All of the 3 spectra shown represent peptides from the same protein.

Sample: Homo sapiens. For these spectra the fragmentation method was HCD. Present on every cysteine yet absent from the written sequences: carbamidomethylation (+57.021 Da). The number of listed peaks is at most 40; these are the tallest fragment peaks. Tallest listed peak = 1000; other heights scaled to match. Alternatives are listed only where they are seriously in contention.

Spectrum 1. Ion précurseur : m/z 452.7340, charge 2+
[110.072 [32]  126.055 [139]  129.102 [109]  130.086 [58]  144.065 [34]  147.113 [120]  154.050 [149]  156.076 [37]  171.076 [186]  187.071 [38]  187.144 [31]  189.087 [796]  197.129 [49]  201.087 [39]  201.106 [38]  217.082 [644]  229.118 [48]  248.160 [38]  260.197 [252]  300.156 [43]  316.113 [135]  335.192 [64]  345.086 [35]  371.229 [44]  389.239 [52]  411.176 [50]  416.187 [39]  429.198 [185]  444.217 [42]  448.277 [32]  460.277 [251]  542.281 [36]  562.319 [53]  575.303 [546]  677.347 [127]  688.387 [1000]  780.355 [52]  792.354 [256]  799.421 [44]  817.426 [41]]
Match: SEIDAELK - 0.99
Identified fragments: 129.102 y1-18, 130.086 y1-17, 147.113 y1, 187.071 internal DA, 189.087 a2, 201.087 internal AE, 217.082 b2, 229.118 internal ID, 260.197 y2, 300.156 internal IDA, 316.113 internal DAE, 371.229 y3-18, 389.239 y3, 429.198 internal EIDA, 444.217 p-17^2, 460.277 y4, 575.303 y5, 688.387 y6, 799.421 y7-18, 817.426 y7

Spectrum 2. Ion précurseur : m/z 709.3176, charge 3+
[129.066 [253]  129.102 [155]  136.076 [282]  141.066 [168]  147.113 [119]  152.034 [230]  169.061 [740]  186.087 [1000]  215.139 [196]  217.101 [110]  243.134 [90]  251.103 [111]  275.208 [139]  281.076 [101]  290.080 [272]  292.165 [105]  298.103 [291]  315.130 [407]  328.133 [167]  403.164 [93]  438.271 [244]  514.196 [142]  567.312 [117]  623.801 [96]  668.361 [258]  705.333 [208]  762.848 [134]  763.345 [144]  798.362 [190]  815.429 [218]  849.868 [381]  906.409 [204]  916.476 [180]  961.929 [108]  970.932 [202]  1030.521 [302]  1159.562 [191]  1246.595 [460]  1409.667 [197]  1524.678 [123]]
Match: QELCADYSENTFTEYKK - 0.99
Identified fragments: 129.102 y1-18, 136.076 imm. Y, 147.113 y1, 275.208 y2, 403.164 internal ELC, 438.271 y3, 514.196 b4-17, 567.312 y4, 623.801 y10^2, 668.361 y5, 705.333 y11^2, 762.848 y12^2, 763.345 y12^2 M+1, 798.362 y13^2, 815.429 y6, 916.476 y7, 1030.521 y8, 1159.562 y9, 1246.595 y10, 1409.667 y11, 1524.678 y12

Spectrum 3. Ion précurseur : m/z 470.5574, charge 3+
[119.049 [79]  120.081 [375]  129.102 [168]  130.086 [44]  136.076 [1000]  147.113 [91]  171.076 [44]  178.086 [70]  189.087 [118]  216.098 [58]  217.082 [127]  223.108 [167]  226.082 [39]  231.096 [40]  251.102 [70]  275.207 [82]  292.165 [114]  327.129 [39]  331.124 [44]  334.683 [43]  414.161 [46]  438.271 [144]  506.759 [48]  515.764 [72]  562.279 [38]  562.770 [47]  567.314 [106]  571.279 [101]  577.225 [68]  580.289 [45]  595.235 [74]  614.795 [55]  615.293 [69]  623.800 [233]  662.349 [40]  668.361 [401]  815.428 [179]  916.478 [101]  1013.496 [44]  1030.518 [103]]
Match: YSENTFTEYKK - 0.99
Identified fragments: 120.081 imm. F, 129.102 y1-18, 130.086 y1-17, 136.076 imm. Y, 147.113 y1, 189.087 internal SE-28, 216.098 internal NT, 217.082 internal SE, 223.108 a2, 231.096 internal TE, 251.102 b2, 275.207 y2, 292.165 internal YK, 331.124 internal SEN, 334.683 y5^2, 438.271 y3, 506.759 y8-18^2, 515.764 y8^2, 567.314 y4, 571.279 y9-18^2, 577.225 b5-18, 580.289 y9^2, 595.235 b5, 614.795 y10-18^2, 615.293 y10-17^2, 623.800 y10^2, 668.361 y5, 815.428 y6, 916.478 y7, 1013.496 y8-17, 1030.518 y8

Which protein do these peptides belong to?
Vitamin D-binding protein (GC, P02774).

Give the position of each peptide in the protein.
QELCADYSENTFTEYKK (404-420), YSENTFTEYKK (410-420), SEIDAELK (464-471).

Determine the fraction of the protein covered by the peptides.
Sequence coverage: 25/474 residues, 5%.